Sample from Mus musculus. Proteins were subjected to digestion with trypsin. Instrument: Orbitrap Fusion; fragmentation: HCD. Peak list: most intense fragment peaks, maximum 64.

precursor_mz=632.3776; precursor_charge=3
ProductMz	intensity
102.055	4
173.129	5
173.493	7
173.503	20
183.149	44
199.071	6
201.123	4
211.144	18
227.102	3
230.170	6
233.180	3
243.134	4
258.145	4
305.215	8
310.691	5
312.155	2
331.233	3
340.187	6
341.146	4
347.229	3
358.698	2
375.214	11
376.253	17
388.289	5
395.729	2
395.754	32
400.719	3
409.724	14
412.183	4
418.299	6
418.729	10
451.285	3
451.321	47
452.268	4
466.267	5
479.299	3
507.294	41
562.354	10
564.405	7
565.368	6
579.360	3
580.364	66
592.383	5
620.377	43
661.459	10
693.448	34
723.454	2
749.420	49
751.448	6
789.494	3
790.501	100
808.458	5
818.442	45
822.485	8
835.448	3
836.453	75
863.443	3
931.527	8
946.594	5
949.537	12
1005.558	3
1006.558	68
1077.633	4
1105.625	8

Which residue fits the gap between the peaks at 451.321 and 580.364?
The gap is 129.043, which matches glutamate (E), residue mass 129.043.

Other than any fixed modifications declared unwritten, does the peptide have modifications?
Yes, the peptide bears a TMTpro tag on the N-terminus and a TMTpro tag on K12.

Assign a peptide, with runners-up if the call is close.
{"(+304.21)-AMLESIGVPLEK(+304.21)": 0.99}

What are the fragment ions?
451.321 y1
580.364 y2
693.448 y3
347.229 y3++
790.501 y4
395.754 y4++
946.594 y6
376.253 b1
507.294 b2
620.377 b3
749.420 b4
836.453 b5
949.537 b6
1006.558 b7
1105.625 b8
562.354 y2-H2O
818.442 b5-H2O
931.527 b6-H2O
479.299 a2
592.383 a3
808.458 a5
1077.633 a8
173.129 internal SI-CO
183.149 internal PL-CO
201.123 internal SI
211.144 internal PL
243.134 internal LE
258.145 internal SIG
340.187 internal PLE
102.055 imm E
305.215 cleaved tag

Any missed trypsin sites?
Missed sites: 0.